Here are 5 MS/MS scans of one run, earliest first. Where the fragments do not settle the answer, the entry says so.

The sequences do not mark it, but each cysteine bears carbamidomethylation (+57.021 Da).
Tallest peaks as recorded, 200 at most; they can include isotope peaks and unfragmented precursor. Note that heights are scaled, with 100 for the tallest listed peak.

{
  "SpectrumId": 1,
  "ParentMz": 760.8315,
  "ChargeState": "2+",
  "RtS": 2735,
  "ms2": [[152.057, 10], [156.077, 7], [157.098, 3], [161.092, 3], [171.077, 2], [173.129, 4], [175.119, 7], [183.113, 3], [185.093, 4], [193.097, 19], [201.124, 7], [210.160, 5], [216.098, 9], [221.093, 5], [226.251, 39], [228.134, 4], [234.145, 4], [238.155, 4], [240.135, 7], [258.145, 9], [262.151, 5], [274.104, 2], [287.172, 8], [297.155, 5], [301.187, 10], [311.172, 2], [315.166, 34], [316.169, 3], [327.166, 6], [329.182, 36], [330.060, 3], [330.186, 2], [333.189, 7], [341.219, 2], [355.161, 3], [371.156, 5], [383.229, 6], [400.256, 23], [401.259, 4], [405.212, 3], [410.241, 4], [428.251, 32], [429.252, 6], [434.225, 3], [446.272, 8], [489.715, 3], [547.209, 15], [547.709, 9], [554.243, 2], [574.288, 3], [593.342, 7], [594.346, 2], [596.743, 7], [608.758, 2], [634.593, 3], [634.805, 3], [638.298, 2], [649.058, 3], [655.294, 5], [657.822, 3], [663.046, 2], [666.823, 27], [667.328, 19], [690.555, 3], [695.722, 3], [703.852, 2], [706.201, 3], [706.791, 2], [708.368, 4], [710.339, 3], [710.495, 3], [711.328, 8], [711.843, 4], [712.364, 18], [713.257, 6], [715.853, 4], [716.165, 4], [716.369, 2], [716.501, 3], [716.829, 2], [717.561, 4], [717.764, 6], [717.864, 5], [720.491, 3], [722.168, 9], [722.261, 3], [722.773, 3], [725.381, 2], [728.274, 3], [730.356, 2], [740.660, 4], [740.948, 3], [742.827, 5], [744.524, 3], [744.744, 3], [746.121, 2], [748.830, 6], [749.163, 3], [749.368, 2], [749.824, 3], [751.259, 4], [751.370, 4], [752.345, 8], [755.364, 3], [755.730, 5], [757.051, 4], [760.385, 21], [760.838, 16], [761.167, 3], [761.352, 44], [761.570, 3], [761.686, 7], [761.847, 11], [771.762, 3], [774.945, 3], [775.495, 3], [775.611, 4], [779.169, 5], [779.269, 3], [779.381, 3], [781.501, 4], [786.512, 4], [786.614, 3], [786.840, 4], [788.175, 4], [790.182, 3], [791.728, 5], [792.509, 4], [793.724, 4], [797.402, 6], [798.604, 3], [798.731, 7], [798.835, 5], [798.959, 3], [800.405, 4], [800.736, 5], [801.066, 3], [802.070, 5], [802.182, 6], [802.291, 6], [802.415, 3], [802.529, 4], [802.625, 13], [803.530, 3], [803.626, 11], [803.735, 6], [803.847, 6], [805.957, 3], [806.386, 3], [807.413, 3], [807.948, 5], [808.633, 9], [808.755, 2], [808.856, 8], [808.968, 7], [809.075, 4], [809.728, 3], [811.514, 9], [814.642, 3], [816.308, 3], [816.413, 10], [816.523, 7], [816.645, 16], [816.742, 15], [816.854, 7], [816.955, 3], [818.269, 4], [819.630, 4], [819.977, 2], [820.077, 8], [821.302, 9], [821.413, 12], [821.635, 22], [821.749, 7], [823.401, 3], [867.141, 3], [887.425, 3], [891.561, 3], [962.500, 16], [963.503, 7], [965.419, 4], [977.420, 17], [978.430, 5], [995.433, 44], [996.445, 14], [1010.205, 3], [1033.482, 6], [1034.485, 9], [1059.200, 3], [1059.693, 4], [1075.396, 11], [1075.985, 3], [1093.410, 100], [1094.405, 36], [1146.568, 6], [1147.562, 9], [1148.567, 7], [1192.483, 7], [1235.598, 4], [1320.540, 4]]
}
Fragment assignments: a2 at 173.129, b2-H2O at 183.113, b2 at 201.124, internal-SGA at 216.098, internal-GAV at 228.134, b3-H2O at 240.135, b3 at 258.145, a4 at 301.187, b4-H2O at 311.172, internal-SGAV at 315.166, internal-SGAV isotope at 316.169, b4 at 329.182, b4 isotope at 330.186, a5 at 400.256, a5 isotope at 401.259, b5-H2O at 410.241, b5 at 428.251, b5 isotope at 429.252, y9^2 at 547.209, y9^2 isotope at 547.709, y4 at 554.243, y10^2 at 596.743, y5 at 655.294, precursor-H3PO4^2 at 711.843, y9-H3PO4 at 995.433, y9-H3PO4 isotope at 996.445, y9-H2O at 1075.396, y9 at 1093.410, y9 isotope at 1094.405, y10 at 1192.483, y12 at 1320.540
Sequence: LSGAVPSS(ph)STYDEK - very low; else LSGAVPSSS(ph)TYDEK - very low; else LSGAVPS(ph)SSTYDEK - very low
These differ only in where the modification sits.

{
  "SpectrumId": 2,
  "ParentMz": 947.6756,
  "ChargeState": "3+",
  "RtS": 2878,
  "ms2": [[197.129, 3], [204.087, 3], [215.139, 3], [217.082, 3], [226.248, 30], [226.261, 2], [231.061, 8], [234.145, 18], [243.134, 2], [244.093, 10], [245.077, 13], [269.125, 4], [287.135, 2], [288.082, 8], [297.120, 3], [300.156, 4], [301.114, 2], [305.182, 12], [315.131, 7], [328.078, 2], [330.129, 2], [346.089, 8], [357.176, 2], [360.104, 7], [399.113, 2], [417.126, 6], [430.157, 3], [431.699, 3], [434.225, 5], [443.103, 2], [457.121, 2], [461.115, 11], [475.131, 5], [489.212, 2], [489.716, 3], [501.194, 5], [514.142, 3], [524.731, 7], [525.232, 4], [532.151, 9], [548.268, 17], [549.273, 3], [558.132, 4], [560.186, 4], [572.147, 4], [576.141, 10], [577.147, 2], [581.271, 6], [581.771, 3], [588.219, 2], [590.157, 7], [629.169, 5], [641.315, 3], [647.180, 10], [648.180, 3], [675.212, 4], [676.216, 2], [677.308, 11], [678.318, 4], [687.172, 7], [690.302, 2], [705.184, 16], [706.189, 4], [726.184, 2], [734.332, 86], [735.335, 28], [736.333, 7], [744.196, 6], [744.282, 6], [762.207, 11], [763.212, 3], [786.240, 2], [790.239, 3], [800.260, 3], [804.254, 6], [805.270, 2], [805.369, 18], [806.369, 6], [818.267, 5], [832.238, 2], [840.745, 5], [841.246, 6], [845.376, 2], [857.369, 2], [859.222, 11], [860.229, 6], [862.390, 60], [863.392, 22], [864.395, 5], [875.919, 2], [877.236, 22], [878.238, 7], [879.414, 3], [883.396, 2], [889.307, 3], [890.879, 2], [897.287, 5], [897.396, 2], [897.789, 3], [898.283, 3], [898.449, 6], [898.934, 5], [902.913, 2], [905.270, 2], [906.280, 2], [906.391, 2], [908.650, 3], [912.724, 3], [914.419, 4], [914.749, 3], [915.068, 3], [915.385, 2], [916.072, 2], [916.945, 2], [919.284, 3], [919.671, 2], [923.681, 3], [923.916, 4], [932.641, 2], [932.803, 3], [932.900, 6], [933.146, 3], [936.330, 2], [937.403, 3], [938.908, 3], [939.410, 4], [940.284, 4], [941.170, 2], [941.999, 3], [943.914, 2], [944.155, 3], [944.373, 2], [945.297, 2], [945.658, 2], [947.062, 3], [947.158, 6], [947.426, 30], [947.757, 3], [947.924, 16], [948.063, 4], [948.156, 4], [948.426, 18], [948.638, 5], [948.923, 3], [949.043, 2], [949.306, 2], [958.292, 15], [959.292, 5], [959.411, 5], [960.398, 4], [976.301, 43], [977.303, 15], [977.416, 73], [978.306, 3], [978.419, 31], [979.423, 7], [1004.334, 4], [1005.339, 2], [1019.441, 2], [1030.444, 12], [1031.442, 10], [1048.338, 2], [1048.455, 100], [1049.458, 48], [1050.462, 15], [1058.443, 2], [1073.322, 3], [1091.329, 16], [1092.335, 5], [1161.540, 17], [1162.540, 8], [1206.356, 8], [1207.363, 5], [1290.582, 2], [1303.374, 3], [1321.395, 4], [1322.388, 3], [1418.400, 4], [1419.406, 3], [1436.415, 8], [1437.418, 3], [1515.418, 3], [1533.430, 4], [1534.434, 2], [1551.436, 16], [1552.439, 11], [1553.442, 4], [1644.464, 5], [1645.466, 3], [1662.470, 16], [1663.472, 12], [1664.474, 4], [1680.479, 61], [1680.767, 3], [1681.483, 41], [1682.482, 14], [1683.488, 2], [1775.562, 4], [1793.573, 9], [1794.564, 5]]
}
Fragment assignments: internal-EI-CO at 215.139, internal-DE-CO at 217.082, internal-DD at 231.061, y2 at 234.145, internal-EI at 243.134, internal-EN at 244.093, internal-DE at 245.077, b3 at 288.082, internal-NEA-H2O at 297.120, internal-IAD at 300.156, internal-GEN at 301.114, y3 at 305.182, internal-NEA at 315.131, internal-DDV at 330.129, internal-DDD at 346.089, internal-IADG at 357.176, internal-DED at 360.104, b4-H2O at 399.113, b4 at 417.126, internal-GENE at 430.157, y9^2 at 431.699, y4 at 434.225, internal-DDDD at 461.115, internal-DEDD at 475.131, y10^2 at 489.212, y10^2 isotope at 489.716, b5-H2O at 514.142, y11^2 at 524.731, y11^2 isotope at 525.232, b5 at 532.151, y5 at 548.268, y5 isotope at 549.273, y12^2 at 581.271, y12^2 isotope at 581.771, b6-H2O at 629.169, b6 at 647.180, b6 isotope at 648.180, y6 at 677.308, y7 at 734.332, y7 isotope at 735.335, y7 2nd isotope at 736.333, b7-H2O at 744.196, b7 at 762.207, b7 isotope at 763.212, y8 at 805.369, y8 isotope at 806.369, b8-H2O at 859.222, b8-H2O isotope at 860.229, y9 at 862.390, y9 isotope at 863.392, y9 2nd isotope at 864.395, b8 at 877.236, b8 isotope at 878.238, precursor-NH3^3 at 941.999, b9-H2O at 958.292, b9-H2O isotope at 959.292, y10-H2O at 959.411, y10-NH3 at 960.398, b9 at 976.301, b9 isotope at 977.303, y10 at 977.416, b9 2nd isotope at 978.306, y10 isotope at 978.419, y10 2nd isotope at 979.423, y11-H2O at 1030.444, y11-H2O isotope at 1031.442, y11 at 1048.455, y11 isotope at 1049.458, y11 2nd isotope at 1050.462, b10-H2O at 1073.322, b10 at 1091.329, b10 isotope at 1092.335, y12 at 1161.540, y12 isotope at 1162.540, b11 at 1206.356, b11 isotope at 1207.363, y13 at 1290.582, b12-H2O at 1303.374, b13-H2O at 1418.400, b13-H2O isotope at 1419.406, b13 at 1436.415, b13 isotope at 1437.418, b14-H2O at 1533.430, b14-H2O isotope at 1534.434, b14 at 1551.436, b14 isotope at 1552.439, b14 2nd isotope at 1553.442, b15-H2O at 1662.470, b15-H2O isotope at 1663.472, b15-H2O 2nd isotope at 1664.474, b15 at 1680.479, b15 isotope at 1681.483, b15 2nd isotope at 1682.482, b15 3rd isotope at 1683.488, b16-H2O at 1775.562, b16 at 1793.573, b16 isotope at 1794.564
Sequence: DGDEDDDDVDDDDDEIADGAGENEASK - very high

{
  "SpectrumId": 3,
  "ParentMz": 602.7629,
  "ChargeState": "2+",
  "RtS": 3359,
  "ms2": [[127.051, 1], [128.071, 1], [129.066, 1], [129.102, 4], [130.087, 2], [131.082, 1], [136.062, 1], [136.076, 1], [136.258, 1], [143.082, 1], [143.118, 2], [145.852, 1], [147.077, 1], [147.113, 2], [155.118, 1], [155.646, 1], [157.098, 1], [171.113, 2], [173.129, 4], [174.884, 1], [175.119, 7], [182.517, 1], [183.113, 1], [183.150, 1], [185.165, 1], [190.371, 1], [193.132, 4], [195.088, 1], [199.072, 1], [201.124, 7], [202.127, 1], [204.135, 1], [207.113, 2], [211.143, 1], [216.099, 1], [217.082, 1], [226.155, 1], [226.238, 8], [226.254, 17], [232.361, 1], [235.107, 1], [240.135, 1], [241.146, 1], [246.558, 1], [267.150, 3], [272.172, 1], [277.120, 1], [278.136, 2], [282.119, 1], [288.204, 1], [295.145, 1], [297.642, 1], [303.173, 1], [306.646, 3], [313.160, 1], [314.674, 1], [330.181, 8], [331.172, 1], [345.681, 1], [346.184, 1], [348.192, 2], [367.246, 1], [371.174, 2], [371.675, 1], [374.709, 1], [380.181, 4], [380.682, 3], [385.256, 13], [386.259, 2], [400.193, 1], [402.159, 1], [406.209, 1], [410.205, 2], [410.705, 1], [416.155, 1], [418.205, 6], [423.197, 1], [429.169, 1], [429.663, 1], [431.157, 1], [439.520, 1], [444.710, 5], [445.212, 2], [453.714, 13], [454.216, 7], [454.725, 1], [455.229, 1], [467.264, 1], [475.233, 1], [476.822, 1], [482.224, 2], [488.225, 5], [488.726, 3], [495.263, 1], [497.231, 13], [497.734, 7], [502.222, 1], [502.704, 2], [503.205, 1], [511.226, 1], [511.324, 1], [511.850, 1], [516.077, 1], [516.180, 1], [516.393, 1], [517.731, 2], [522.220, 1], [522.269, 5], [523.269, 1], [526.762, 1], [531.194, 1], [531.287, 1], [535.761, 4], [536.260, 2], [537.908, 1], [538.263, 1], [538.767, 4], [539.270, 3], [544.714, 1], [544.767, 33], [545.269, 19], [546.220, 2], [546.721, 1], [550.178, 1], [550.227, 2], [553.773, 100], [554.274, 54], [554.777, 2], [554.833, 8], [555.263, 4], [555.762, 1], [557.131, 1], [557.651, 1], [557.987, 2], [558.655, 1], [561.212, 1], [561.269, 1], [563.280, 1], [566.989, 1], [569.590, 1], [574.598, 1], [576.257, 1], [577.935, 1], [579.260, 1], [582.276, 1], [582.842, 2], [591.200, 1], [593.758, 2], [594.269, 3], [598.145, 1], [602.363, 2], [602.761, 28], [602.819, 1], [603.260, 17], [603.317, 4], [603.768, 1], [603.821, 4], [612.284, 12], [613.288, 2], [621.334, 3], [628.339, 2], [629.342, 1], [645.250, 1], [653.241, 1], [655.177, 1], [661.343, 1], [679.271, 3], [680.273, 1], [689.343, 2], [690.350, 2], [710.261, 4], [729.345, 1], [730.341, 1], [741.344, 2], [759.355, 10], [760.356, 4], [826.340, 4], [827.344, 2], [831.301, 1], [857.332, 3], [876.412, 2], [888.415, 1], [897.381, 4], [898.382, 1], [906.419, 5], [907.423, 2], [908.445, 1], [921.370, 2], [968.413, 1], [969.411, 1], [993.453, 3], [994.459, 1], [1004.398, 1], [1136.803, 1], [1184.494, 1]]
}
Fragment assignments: a2 at 173.129, y1 at 175.119, b2-H2O at 183.113, internal-GH at 195.088, b2 at 201.124, b2 isotope at 202.127, internal-SF-CO at 207.113, internal-SF at 235.107, internal-FF-CO at 267.150, y5-H3PO4^2 at 278.136, internal-FF at 295.145, y6-H3PO4^2 at 306.646, b3-H2O at 330.181, y3-H2O at 331.172, b3 at 348.192, y7-H3PO4^2 at 380.181, y7-H3PO4^2 isotope at 380.682, y4-H3PO4 at 418.205, b8-H3PO4^2 at 423.197, y7^2 at 429.169, y8-H3PO4^2 at 453.714, y8-H3PO4^2 isotope at 454.216, a4 at 467.264, b4 at 495.263, y9-H3PO4^2 at 497.231, y9-H3PO4^2 isotope at 497.734, y8^2 at 502.704, y8^2 isotope at 503.205, y4 at 516.180, y9^2 at 546.220, y9^2 isotope at 546.721, precursor-H3PO4^2 at 553.773, precursor-H3PO4^2 isotope at 554.274, precursor-H3PO4^2 2nd isotope at 554.777, y5-H3PO4 at 555.263, precursor-H2O^2 at 593.758, precursor^2 at 602.761, precursor^2 isotope at 603.260, precursor^2 2nd isotope at 603.768, y6-H3PO4 at 612.284, y6-H3PO4 isotope at 613.288, y5 at 653.241, a6 at 661.343, b6 at 689.343, y6 at 710.261, y7-H3PO4 at 759.355, y7-H3PO4 isotope at 760.356, y7 at 857.332, y8-H3PO4 at 906.419, y8-H3PO4 isotope at 907.423, y9-H3PO4 at 993.453, y9-H3PO4 isotope at 994.459, y8 at 1004.398
Sequence: LSFFGHS(ph)SSR - low; else LSFFGHSS(ph)SR - very low; else LSFFGHSSS(ph)R - very low
These differ only in where the modification sits.

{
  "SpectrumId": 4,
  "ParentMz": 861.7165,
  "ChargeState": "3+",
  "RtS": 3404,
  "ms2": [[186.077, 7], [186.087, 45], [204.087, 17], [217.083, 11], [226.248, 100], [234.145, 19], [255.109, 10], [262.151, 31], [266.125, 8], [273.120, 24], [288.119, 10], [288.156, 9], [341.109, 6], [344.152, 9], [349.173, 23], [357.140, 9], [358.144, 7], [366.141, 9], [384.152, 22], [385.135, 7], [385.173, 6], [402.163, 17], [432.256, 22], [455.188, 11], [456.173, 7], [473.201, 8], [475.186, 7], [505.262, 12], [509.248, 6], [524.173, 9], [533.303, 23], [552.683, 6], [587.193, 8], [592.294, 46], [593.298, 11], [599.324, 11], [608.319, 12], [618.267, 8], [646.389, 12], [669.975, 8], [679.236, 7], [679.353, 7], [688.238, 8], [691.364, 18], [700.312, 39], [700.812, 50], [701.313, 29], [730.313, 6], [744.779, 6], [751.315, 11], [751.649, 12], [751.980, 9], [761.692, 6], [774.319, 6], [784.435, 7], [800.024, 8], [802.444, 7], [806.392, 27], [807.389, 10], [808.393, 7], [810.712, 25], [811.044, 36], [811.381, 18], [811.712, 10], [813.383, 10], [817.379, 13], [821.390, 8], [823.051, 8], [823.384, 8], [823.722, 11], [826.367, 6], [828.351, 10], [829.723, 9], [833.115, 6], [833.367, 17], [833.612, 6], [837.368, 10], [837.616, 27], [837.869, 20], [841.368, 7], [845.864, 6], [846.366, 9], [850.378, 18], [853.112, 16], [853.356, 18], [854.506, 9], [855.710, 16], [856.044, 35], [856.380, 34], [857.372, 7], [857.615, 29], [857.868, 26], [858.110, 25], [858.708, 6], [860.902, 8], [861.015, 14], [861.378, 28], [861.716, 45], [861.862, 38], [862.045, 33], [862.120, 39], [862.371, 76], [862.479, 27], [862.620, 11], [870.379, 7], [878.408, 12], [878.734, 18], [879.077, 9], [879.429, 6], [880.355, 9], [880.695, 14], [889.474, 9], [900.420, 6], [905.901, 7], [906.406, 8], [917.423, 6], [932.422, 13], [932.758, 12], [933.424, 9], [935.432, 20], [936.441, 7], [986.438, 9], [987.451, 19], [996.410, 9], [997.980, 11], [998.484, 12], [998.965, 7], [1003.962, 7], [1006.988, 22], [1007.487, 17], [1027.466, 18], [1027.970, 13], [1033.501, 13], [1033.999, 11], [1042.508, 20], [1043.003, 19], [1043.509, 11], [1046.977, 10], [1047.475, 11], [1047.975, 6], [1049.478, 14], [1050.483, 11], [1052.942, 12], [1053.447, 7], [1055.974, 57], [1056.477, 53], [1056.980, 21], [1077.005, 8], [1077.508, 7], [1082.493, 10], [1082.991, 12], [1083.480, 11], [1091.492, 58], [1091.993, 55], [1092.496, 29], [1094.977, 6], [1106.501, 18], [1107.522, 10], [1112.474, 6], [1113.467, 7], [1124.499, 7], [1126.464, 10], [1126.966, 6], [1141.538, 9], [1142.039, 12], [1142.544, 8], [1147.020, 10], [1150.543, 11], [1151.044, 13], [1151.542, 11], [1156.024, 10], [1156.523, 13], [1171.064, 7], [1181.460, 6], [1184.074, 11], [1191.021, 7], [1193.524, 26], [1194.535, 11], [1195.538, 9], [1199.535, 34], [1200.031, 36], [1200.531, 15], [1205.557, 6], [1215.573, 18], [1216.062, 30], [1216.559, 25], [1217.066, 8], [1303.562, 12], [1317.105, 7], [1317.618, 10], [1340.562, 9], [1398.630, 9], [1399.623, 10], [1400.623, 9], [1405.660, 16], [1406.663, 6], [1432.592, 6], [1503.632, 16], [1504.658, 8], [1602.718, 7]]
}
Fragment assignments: b2 at 186.087, b3-H2O at 255.109, y2 at 262.151, b3 at 273.120, internal-SEA at 288.119, b4-H2O at 384.152, b4-NH3 at 385.135, b4 at 402.163, y4 at 432.256, b5-H2O at 455.188, b5-NH3 at 456.173, b5 at 473.201, y5 at 533.303, y6 at 646.389, y24^3 at 800.024, y8-H3PO4 at 802.444, y7 at 813.383, y16-H3PO4^2 at 821.390, b10-H2O at 826.367, b18-H2O^2 at 833.367, precursor-H2O^3 at 855.710, precursor-NH3^3 at 856.044, precursor-NH3^3 isotope at 856.380, precursor^3 at 861.716, precursor^3 isotope at 862.045, precursor^3 2nd isotope at 862.371, y16^2 at 870.379, y9-H3PO4 at 889.474, y8 at 900.420, y17^2 at 905.901, y17^2 isotope at 906.406, y9 at 987.451, y21-H3PO4^2 at 1006.988, y21-H3PO4^2 isotope at 1007.487, y20^2 at 1027.466, y20^2 isotope at 1027.970, y22-H3PO4^2 at 1042.508, y22-H3PO4^2 isotope at 1043.003, y22-H3PO4^2 2nd isotope at 1043.509, y21-H2O^2 at 1046.977, y21-H2O^2 isotope at 1047.475, y21-H2O^2 2nd isotope at 1047.975, y21^2 at 1055.974, y21^2 isotope at 1056.477, y21^2 2nd isotope at 1056.980, y22-H2O^2 at 1082.493, y22-H2O^2 isotope at 1082.991, y22^2 at 1091.492, y22^2 isotope at 1091.993, y22^2 2nd isotope at 1092.496, y23-H2O^2 at 1147.020, y24-H3PO4^2 at 1150.543, y24-H3PO4^2 isotope at 1151.044, y24-H3PO4^2 2nd isotope at 1151.542, y23^2 at 1156.024, y23^2 isotope at 1156.523, y24-NH3^2 at 1191.021, y24^2 at 1199.535, y24^2 isotope at 1200.031, y24^2 2nd isotope at 1200.531, y12 at 1303.562, y14-H3PO4 at 1405.660, y14-H3PO4 isotope at 1406.663, y13 at 1432.592, y14 at 1503.632
Sequence: ANSEAGGSVAHVAESNDSSS(ph)LTGISR - low; else ANSEAGGSVAHVAESNDS(ph)SSLTGISR - very low; else ANSEAGGSVAHVAESNDSS(ph)SLTGISR - very low
These differ only in where the modification sits.

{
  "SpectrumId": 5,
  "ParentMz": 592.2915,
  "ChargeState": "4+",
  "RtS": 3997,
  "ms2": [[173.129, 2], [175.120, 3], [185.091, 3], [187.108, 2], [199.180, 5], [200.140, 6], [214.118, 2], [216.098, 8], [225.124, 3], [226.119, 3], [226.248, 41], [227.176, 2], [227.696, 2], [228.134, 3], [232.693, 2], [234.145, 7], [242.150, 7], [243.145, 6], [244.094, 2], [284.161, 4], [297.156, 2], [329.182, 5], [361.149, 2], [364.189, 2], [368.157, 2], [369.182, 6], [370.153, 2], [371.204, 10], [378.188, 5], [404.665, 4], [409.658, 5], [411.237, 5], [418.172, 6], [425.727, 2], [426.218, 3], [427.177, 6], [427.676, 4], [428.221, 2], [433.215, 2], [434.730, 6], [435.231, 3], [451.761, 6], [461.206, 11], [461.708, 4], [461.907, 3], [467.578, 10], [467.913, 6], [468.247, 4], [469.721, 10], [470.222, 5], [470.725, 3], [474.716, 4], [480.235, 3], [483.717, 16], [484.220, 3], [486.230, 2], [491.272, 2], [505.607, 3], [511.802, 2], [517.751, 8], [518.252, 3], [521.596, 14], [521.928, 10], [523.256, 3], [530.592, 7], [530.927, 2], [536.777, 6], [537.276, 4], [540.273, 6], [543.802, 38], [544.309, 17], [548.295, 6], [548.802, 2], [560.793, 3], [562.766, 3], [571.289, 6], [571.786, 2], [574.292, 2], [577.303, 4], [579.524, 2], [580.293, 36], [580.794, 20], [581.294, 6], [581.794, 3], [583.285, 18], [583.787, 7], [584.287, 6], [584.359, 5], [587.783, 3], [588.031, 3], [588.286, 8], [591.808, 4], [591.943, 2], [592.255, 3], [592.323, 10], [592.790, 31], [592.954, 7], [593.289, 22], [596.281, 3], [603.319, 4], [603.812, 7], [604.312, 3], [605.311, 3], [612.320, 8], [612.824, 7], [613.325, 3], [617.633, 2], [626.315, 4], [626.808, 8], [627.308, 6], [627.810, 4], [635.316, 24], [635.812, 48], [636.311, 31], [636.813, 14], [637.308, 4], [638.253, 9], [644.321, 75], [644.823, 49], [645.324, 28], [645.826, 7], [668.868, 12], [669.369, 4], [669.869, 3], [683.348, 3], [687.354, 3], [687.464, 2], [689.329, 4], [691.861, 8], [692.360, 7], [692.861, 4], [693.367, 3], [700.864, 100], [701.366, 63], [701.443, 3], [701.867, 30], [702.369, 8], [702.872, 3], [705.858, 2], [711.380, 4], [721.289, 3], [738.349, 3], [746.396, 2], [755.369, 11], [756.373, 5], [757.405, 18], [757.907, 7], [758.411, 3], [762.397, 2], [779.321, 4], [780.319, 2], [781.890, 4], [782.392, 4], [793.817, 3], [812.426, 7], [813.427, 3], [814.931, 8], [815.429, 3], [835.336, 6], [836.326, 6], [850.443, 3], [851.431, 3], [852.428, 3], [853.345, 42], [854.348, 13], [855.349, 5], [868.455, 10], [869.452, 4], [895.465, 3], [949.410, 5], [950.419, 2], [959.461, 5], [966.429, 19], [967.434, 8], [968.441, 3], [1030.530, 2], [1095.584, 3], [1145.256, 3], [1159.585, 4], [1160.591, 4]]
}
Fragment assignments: internal-IL-CO at 199.180, internal-NI-CO at 200.140, internal-TN at 216.098, b2-NH3 at 226.119, internal-IL at 227.176, internal-NI at 228.134, y2 at 234.145, internal-LQ at 242.150, b2 at 243.145, internal-TNI at 329.182, b6-H2O^2 at 361.149, b6^2 at 370.153, y3 at 371.204, b7-H3PO4^2 at 378.188, b4-H3PO4 at 411.237, b7-H2O^2 at 418.172, b7^2 at 427.177, b7^2 isotope at 427.676, b8-H3PO4^2 at 434.730, b8-H3PO4^2 isotope at 435.231, y12^3 at 467.578, y12^3 isotope at 467.913, y12^3 2nd isotope at 468.247, b8-H2O^2 at 474.716, y8^2 at 480.235, b8^2 at 483.717, b8^2 isotope at 484.220, y4 at 486.230, b9-H3PO4^2 at 491.272, y9^2 at 536.777, y9^2 isotope at 537.276, b5-H3PO4 at 540.273, y10-CH4SO^2 at 548.295, y10-H2O^2 at 571.289, y10-H2O^2 isotope at 571.786, y10^2 at 580.293, y10^2 isotope at 580.794, y10^2 2nd isotope at 581.294, y10^2 3rd isotope at 581.794, y5 at 583.285, y5 isotope at 584.287, precursor-H2O^4 at 587.783, precursor-NH3^4 at 588.031, y11-CH4SO^2 at 612.320, y11-CH4SO^2 isotope at 612.824, y11-CH4SO^2 2nd isotope at 613.325, y11-H2O^2 at 635.316, y11-NH3^2 at 635.812, y11-NH3^2 isotope at 636.311, y11-NH3^2 2nd isotope at 636.813, b5 at 638.253, y11^2 at 644.321, y11^2 isotope at 644.823, y11^2 2nd isotope at 645.324, y11^2 3rd isotope at 645.826, y12-CH4SO^2 at 668.868, y12-CH4SO^2 isotope at 669.369, y12-CH4SO^2 2nd isotope at 669.869, y12-H2O^2 at 691.861, y12-H2O^2 isotope at 692.360, y12-H2O^2 2nd isotope at 692.861, y12-H2O^2 3rd isotope at 693.367, y12^2 at 700.864, y12^2 isotope at 701.366, y12^2 2nd isotope at 701.867, y12^2 3rd isotope at 702.369, y6 at 711.380, b6-H2O at 721.289, b7-H3PO4 at 755.369, b7-H3PO4 isotope at 756.373, y13^2 at 757.405, y13^2 isotope at 757.907, y13^2 2nd isotope at 758.411, y7 at 812.426, y7 isotope at 813.427, b7-H2O at 835.336, b7-NH3 at 836.326, b7 at 853.345, b7 isotope at 854.348, b7 2nd isotope at 855.349, b8-H3PO4 at 868.455, b8-H3PO4 isotope at 869.452, y8-CH4SO at 895.465, b8-NH3 at 949.410, b8-NH3 isotope at 950.419, y8 at 959.461, b8 at 966.429, b8 isotope at 967.434, b8 2nd isotope at 968.441, y10-CH4SO at 1095.584, y10 at 1159.585, y10 isotope at 1160.591
Sequence: NKS(ph)VETNILQSLM(ox)TKPDHSK - very high

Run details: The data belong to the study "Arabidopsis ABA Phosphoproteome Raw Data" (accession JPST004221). Sample from Arabidopsis thaliana. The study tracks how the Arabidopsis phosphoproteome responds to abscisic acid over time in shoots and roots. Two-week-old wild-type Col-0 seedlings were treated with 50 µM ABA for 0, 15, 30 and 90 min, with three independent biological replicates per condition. Digested with trypsin. The spectra come from Q Exactive, and fragmentation was by HCD.